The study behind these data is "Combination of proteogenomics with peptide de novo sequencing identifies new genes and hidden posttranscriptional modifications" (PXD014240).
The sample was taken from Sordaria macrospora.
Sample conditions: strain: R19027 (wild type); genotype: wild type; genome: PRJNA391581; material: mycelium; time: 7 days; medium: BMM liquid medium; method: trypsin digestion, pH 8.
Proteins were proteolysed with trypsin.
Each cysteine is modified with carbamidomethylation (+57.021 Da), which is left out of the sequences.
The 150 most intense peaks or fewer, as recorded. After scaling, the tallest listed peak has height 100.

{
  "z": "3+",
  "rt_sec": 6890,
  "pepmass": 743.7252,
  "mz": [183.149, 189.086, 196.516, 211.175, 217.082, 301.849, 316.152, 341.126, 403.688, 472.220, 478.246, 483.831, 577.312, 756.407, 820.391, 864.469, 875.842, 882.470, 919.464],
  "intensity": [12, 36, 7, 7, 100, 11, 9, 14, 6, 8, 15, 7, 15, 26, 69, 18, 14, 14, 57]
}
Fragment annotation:
m/z 189.086: a2
m/z 217.082: b2
m/z 316.152: b3
m/z 472.220: internal-LPCT
m/z 478.246: y4
m/z 577.312: y5
m/z 820.391: y7
m/z 919.464: y8
Proposed peptide: SEVPLPCTISLIVNEVVM[Oxidation]GR (90%)
Calculated mass: 2228.1545 Da
Error: -0.3 ppm
Explained intensity: 69%
Cleavages seen: 6 of 19
Protein match: Tyrosinase copper-binding domain-containing protein (SMACR_07902, A0A8S8ZUY8)
Position in protein: 316-335
Taxon: Sordaria macrospora
Measured neutral mass: 2228.154 Da